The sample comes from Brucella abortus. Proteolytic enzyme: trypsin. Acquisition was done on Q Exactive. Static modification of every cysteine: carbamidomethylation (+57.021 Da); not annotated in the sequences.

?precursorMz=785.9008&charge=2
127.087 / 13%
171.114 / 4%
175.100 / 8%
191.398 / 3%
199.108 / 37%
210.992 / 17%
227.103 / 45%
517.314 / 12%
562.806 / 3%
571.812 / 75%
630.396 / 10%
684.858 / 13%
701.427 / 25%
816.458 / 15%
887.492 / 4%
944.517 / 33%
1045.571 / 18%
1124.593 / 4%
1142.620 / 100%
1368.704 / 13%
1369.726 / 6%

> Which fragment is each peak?
* 171.114 = int(PT-CO)
* 199.108 = int(PT)
* 227.103 = int(PE)
* 517.314 = y5
* 562.806 = y12-H2O 2+
* 571.812 = y12 2+
* 630.396 = y6
* 684.858 = y14 2+
* 701.427 = y7
* 816.458 = y8
* 887.492 = y9
* 944.517 = y10
* 1045.571 = y11
* 1124.593 = y12-H2O
* 1142.620 = y12
* 1368.704 = y14

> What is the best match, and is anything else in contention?
#1 AMPEPTGADAISLAAR (almost certain, 99%)

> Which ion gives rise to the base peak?
The peak at m/z 1142.620 comes from y12, that is, the last 12 residues (PTGADAISLAAR), charge 1+.

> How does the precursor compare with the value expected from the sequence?
Referenced to the computed m/z of 785.8983, the error is +3.2 ppm.

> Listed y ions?
y5, y6, y7, y8, y9, y10, y11, y12 and y14.